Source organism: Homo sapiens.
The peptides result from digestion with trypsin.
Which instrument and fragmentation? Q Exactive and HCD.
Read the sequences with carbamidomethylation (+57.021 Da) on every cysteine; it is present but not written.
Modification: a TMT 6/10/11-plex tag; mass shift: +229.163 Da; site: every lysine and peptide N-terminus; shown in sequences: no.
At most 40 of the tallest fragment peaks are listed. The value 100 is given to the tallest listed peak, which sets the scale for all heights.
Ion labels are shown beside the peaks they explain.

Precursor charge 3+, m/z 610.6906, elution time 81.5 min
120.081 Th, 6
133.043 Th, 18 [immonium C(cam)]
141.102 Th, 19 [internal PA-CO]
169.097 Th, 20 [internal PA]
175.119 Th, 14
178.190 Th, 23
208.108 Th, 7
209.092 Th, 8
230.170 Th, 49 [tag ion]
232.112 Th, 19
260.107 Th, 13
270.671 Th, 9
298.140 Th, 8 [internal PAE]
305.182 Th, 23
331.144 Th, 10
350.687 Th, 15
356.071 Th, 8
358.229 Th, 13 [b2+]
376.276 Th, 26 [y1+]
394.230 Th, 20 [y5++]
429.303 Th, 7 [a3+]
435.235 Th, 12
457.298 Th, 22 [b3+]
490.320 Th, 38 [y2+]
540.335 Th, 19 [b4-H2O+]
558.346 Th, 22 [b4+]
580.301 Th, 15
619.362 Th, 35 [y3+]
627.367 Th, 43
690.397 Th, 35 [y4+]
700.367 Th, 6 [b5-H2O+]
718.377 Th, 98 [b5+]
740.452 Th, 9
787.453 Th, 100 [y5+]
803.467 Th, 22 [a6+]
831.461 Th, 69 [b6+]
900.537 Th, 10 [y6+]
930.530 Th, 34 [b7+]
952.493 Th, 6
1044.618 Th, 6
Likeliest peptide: AGVTCIVLPAENK (near certain)
Modifications: only the fixed ones; Calculated mass: 1829.0487 Da; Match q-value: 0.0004; Measured neutral mass: 1829.050 Da; Residues whose order the peaks leave open: A1-G2